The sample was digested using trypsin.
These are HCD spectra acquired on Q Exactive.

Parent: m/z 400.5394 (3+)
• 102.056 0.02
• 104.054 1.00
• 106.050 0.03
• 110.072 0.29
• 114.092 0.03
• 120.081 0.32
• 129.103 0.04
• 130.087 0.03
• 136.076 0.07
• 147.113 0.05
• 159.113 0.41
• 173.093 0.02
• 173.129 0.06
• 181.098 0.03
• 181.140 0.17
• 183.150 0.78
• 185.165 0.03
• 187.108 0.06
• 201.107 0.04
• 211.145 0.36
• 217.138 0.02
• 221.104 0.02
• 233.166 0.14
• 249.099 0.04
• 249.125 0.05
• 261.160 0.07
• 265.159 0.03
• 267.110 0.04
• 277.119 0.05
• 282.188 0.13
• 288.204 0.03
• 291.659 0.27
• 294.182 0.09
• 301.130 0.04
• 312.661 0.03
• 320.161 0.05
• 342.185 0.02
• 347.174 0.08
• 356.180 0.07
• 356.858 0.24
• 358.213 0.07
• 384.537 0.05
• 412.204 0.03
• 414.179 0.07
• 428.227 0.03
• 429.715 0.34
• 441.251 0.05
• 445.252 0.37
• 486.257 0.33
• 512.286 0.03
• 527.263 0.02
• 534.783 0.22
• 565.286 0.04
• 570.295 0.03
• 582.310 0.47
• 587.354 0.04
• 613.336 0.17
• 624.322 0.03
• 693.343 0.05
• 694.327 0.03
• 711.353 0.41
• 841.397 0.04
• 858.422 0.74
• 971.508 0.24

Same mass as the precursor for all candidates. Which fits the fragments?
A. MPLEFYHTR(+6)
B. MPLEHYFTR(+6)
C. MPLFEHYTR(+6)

C

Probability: 99%
Annotation:
mz,ion
104.054,imm. M
183.150,int PL-CO
858.422,y6
582.310,y4
711.353,y5
445.252,y3
211.145,int PL
429.715,y6(2+)
486.257,y7(2+)
120.081,imm. F
110.072,imm. H
291.659,y4(2+)
356.858,y8(3+)
971.508,y7
534.783,y8(2+)
181.140,y1
233.166,int LF-CO
282.188,y2
347.174,y5-H2O(2+)
136.076,imm. Y
356.180,y5(2+)
358.213,int PLF
261.160,int LF
414.179,int FEH
249.125,int FE-CO
277.119,int FE
693.343,y5-H2O
301.130,int HY
267.110,int EH
249.099,int EH-H2O
841.397,y6-NH3
565.286,y4-NH3
201.107,a2
694.327,y5-NH3
428.227,y3-NH3
265.159,y2-NH3
342.185,b3
102.056,imm. E
527.263,int LFEH